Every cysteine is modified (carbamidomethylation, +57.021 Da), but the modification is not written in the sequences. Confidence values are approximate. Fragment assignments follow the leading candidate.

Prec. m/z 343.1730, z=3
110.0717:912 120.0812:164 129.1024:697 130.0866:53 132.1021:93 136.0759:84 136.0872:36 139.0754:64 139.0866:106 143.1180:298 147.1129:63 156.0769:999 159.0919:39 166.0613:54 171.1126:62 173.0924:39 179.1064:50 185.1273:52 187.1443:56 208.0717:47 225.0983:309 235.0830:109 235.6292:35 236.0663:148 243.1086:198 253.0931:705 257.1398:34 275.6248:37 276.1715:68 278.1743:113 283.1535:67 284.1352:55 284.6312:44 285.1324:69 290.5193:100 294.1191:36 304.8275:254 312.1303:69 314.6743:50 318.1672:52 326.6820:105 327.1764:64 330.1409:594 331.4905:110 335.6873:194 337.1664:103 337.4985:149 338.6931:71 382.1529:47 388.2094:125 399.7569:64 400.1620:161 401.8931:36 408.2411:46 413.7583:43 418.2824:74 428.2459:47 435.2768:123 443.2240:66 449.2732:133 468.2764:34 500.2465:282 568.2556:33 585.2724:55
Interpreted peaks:
110.0717,Imm-H
120.0812,Imm-F
143.1180,GI-CO internal
156.0769,y1
171.1126,GI internal
225.0983,a2
235.0830,b2-H2O
243.1086,y2
253.0931,b2
257.1398,HF-CO internal
276.1715,FK internal
284.1352,b5-H2O++
284.6312,b5-NH3++
285.1324,HF internal
304.8275,y8+++
312.1303,y3-H2O
314.6743,y6++
330.1409,y3
337.1664,parent-H2O+++
337.4985,parent-NH3+++
382.1529,b3-H2O
388.2094,y7++
400.1620,b3
443.2240,y4
500.2465,y5
568.2556,b5-NH3
585.2724,b5
Proposed sequence: DHFKGISSH (confidence 0.99)
Monoisotopic mass: 1026.4883 Da
Error: +8.6 ppm
Share of listed intensity explained: 65%
Backbone bonds with an ion: 8 of 8
Protein match: Solute carrier family 2, facilitated glucose transporter member 12 (SLC2A12, Q8TD20)
Protein positions: 406-414
Organism: Homo sapiens
Order not fixed by the main ion series: none

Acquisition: The biological material was derived from Homo sapiens. Experimental condition: material: cells; extract: HLA class I bound peptides (immunoprecipitation); method: Q Exactive. Fragmentation method: HCD.